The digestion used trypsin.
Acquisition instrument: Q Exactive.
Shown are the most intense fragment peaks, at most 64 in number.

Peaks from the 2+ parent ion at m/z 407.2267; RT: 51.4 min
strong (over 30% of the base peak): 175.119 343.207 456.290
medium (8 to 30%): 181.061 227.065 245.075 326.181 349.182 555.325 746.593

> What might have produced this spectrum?
EDIIPAR (0.99)

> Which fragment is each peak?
[(175.119, "y(1) +R"), (343.207, "y(3) +PA"), (456.290, "y(4) +I"), (245.075, "b(2) +ED"), (326.181, "y(3)-NH3"), (227.065, "b(2)-H2O")]

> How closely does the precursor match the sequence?
The calculated m/z equals 407.2269; accordingly, the error equals -0.5 ppm.